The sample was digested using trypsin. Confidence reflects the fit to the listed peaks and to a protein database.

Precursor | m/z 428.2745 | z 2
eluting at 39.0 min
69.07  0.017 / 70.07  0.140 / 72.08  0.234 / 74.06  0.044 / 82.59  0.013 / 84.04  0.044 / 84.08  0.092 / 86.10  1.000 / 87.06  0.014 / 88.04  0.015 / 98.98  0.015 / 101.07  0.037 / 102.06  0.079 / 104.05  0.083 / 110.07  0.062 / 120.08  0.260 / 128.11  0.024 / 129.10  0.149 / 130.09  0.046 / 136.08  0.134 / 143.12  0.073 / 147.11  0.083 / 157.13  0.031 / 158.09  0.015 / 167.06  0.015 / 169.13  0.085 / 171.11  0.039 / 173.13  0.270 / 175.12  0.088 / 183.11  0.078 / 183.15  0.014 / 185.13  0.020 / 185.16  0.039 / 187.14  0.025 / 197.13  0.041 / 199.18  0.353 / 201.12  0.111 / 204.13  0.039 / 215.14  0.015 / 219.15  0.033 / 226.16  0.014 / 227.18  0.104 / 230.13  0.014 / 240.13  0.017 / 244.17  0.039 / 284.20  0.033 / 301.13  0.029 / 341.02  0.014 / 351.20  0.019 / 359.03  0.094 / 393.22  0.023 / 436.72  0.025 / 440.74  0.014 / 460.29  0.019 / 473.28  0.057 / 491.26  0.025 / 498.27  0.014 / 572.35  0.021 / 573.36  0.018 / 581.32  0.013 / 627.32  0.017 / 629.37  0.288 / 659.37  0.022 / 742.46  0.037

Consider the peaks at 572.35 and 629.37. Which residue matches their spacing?
The match is glycine (G): gap 57.02, residue mass 57.02.

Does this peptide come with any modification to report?
None.

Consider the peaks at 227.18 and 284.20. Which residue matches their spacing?
A difference of 57.02 is observed; it matches glycine (G), residue mass 57.02.

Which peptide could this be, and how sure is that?
* ILGVANLR 0.95

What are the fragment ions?
175.12	y1
473.28	y4
572.35	y5
629.37	y6
742.46	y7
227.18	b2
284.20	b3
158.09	y1-NH3
199.18	a2
143.12	int LG-CO
171.11	int LG
72.08	Imm-V
86.10	Imm-L/I
87.06	Imm-N

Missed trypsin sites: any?
No missed sites.

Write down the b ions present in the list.
b2 and b3.

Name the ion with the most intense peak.
The ion Imm-L/I accounts for m/z 86.10: the immonium ion of leucine or isoleucine.